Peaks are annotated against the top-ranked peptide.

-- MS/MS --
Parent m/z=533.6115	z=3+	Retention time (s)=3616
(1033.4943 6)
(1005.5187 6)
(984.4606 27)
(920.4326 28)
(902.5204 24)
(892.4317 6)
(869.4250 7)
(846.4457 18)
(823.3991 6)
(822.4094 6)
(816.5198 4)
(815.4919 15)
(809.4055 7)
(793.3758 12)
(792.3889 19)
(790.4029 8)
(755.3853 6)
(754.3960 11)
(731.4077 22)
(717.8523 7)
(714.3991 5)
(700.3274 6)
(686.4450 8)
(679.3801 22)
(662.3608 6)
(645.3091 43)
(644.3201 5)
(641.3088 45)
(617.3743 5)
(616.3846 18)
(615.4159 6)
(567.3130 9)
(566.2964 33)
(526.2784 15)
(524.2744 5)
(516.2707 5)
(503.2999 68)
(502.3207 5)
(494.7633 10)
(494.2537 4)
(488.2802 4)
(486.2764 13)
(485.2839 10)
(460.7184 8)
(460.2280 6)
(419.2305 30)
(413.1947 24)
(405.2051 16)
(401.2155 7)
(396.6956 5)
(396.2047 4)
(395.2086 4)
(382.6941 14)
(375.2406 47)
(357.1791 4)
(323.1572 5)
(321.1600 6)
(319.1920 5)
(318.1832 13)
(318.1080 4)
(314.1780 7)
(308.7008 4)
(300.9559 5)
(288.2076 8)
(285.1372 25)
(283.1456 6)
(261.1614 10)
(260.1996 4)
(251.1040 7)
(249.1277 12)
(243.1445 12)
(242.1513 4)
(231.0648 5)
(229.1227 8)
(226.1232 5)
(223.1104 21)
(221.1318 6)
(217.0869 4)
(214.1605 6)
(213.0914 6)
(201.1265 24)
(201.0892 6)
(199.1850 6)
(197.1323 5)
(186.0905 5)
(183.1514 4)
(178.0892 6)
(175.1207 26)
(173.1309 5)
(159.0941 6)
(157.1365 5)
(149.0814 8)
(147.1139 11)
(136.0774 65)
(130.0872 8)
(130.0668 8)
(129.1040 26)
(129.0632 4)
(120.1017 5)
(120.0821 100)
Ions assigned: 147.1139 y1 | 261.1614 y2 | 318.1832 y3 | 419.2305 y4 | 566.2964 y5 | 679.3801 y6 | 645.3091 b5 | 323.1572 b5^2 | 792.3889 b6 | 396.6956 b6^2 | 920.4326 b7 | 460.7184 b7^2 | 1033.4943 b8 | 641.3088 b10^2 | 129.1040 y1-H2O | 130.0872 y1-NH3 | 243.1445 y2-H2O | 401.2155 y4-H2O | 662.3608 y6-NH3 | 790.4029 y7-NH3 | 395.2086 y7-H2O^2 | 717.8523 b12-H2O^2 | 249.1277 a2 | 892.4317 a7 | 1005.5187 a8 | 120.0821 imm. F
Peptide call: FERPDFQLFTGNK [99%]
Calculated mass: 1597.7889 Da; Precursor mass error: +14.9 ppm; Intensity explained: 37%; Bonds covered: 8 of 12; From protein: ERO1-like protein alpha (ERO1A, Q96HE7); Position in protein: 322-334; Organism: Homo sapiens

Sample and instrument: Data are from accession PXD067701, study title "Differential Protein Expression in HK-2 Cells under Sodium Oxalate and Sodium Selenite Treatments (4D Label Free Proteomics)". Taxon: Homo sapiens. The sample: strain: HK-2; material: cells. Protein cleavage by trypsin. Acquisition: HCD on Q Exactive.